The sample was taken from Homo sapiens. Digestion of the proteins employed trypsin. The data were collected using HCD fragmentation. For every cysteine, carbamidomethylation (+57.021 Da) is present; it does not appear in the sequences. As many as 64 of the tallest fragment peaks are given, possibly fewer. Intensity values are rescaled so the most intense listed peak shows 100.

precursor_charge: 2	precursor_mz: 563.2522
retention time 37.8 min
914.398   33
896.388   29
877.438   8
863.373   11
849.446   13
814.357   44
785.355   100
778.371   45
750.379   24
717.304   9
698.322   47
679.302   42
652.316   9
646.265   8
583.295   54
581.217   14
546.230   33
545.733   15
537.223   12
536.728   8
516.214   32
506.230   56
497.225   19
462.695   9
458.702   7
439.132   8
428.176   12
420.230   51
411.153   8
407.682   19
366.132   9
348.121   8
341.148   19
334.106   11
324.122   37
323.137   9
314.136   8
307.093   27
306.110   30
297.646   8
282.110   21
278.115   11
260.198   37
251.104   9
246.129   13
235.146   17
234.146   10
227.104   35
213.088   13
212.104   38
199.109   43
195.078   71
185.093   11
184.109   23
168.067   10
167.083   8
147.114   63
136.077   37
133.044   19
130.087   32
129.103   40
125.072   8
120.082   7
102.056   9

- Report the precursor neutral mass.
  Subtract 1.00728 from the m/z and multiply the result by 2: 1124.490 Da.

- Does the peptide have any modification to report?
  Yes, it is modified: deamidation on N5.

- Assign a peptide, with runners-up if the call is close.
  NPESN[Deamidated]YCLK
Estimated probability: 99%

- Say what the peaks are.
  immonium E at 102.056, y1-H2O at 129.103, y1-NH3 at 130.087, immonium C(cam) at 133.044, immonium Y at 136.077, y1 at 147.114, a2 at 184.109, b2-NH3 at 195.078, internal PE-CO at 199.109, b2 at 212.104, internal PE at 227.104, y2 at 260.198, internal PES at 314.136, b3-H2O at 323.137, b3-NH3 at 324.122, b3 at 341.148, internal SN[Deamidated]Y-H2O at 348.121, internal SN[Deamidated]Y at 366.132, b4-NH3 at 411.153, y3 at 420.230, b4 at 428.176, internal N[Deamidated]YC at 439.132, y8-H2O(2+) at 497.225, y8(2+) at 506.230, y4 at 583.295, y5 at 698.322, y6 at 785.355, y7-H2O at 896.388, y7 at 914.398

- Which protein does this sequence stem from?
  Alcohol dehydrogenase 1A (ADH1A, P07327), residues 106 to 114 (other genes whose proteins hold it: 2).

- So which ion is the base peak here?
  For m/z 785.355, the assignment is y6: the last 6 residues (SNYCLK), charge 1+.

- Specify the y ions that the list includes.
  y1, y2, y3, y4, y5, y6, y7 and y8.